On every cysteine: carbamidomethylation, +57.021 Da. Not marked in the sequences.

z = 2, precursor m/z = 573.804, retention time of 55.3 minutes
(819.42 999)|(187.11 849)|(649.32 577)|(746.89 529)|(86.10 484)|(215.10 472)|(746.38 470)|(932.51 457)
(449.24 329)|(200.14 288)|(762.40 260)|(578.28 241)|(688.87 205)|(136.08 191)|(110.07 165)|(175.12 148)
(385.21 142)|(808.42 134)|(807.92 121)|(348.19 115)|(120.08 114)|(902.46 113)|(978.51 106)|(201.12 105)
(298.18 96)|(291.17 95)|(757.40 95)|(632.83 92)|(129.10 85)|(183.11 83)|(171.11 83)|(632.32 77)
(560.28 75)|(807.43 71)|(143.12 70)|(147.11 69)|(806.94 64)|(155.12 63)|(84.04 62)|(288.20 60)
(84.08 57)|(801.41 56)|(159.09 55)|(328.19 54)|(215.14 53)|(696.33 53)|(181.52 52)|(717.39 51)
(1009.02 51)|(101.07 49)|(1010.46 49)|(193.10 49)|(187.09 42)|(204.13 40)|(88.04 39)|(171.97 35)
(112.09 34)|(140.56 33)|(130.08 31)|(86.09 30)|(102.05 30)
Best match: DVLGLAETGSGK, firm, 99%
Cleavages seen: 10 of 11
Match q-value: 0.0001
Protein match: DEAD/DEAH box helicase domain-containing protein (TGME49_203220, S8F605)
Protein positions: 242-253
Neutral mass: 1145.593 Da
Residues the ladder does not order: D1-V2
Marked peaks:
(819.42 999) [y9]|(187.11 849) [a2]|(649.32 577) [y7]|(746.89 529) [unknown]|(86.10 484) [imm. L/I]|(215.10 472) [b2]|(746.38 470) [unknown]|(932.51 457) [y10]
(449.24 329) [y5]|(200.14 288) [unknown]|(762.40 260) [y8]|(578.28 241) [y6]|(688.87 205) [unknown]|(136.08 191) [unknown]|(110.07 165) [unknown]|(175.12 148) [unknown]
(385.21 142) [b4]|(808.42 134) [unknown]|(807.92 121) [unknown]|(348.19 115) [y4]|(120.08 114) [unknown]|(902.46 113) [unknown]|(978.51 106) [unknown]|(201.12 105) [unknown]
(298.18 96) [unknown]|(291.17 95) [y3]|(757.40 95) [unknown]|(632.83 92) [unknown]|(129.10 85) [y1-H2O]|(183.11 83) [unknown]|(171.11 83) [int(LG)]|(632.32 77) [unknown]
(560.28 75) [y6-H2O]|(807.43 71) [unknown]|(143.12 70) [int(LG-CO)]|(147.11 69) [y1]|(806.94 64) [unknown]|(155.12 63) [unknown]|(84.04 62) [imm. E-H2O]|(288.20 60) [unknown]
(84.08 57) [imm. K-NH3]|(801.41 56) [y9-H2O]|(159.09 55) [unknown]|(328.19 54) [b3]|(215.14 53) [unknown]|(696.33 53) [unknown]|(181.52 52) [unknown]|(717.39 51) [unknown]
(1009.02 51) [unknown]|(101.07 49) [unknown]|(1010.46 49) [unknown]|(193.10 49) [unknown]|(187.09 42) [unknown]|(204.13 40) [y2]|(88.04 39) [a1]|(171.97 35) [unknown]
(112.09 34) [unknown]|(140.56 33) [unknown]|(130.08 31) [y1-NH3]|(86.09 30) [unknown]|(102.05 30) [imm. E]

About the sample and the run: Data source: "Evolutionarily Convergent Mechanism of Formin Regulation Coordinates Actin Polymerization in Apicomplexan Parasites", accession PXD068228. Organism: Toxoplasma gondii ME49. The sample: strain: ME49; extract: in-gel tryptic digest. The protein sample was treated with trypsin for digestion. Data were collected on Orbitrap Eclipse.